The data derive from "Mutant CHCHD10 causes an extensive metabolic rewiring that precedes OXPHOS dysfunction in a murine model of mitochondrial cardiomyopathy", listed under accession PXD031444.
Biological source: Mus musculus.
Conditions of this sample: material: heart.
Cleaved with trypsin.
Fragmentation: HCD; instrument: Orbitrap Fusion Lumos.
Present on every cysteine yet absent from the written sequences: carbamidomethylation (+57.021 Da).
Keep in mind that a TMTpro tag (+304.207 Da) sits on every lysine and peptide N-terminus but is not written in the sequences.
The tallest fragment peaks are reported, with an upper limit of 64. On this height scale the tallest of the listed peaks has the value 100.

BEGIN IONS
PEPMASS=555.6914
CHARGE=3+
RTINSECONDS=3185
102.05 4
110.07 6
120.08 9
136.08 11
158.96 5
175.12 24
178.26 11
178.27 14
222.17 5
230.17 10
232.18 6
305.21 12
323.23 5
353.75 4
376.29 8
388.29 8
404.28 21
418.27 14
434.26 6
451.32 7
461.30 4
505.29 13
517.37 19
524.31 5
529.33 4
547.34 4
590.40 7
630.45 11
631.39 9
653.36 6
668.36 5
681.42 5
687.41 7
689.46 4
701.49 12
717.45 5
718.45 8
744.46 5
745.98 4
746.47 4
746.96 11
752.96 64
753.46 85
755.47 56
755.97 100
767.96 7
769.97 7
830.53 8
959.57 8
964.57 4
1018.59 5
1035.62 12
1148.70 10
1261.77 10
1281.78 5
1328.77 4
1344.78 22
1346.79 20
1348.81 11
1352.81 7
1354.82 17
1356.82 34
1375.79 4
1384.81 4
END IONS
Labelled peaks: 175.12 = y1 | 353.75 = y3++ | 418.27 = y4++ | 964.57 = y5 | 1035.62 = y6 | 1148.70 = y7 | 1261.77 = y8 | 631.39 = y8++ | 404.28 = b1 | 517.37 = b2 | 630.45 = b3 | 701.49 = b4 | 830.53 = b5 | 959.57 = b6 | 745.98 = b8++ | 590.40 = y2-NH3 | 689.46 = y3-NH3 | 1018.59 = y6-NH3 | 376.29 = a1 | 102.05 = imm(E) | 305.21 = cleaved tag
Leading candidate: VLIAEEVKR - very strong, 99%
Modified residues: only the fixed ones
Formula: C63[13C]14H135N15[15N]4O20
Theoretical neutral mass: 1664.0482 Da
Precursor error: +2.5 ppm
Share of listed intensity explained: 25%
Bonds covered: 7 of 8
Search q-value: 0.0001
Source protein: Titin (Ttn, A2ASS6)
Residues: 34791-34799
Organism: Mus musculus
Measured neutral mass: 1664.052 Da
Residues whose order the peaks leave open: V7-K8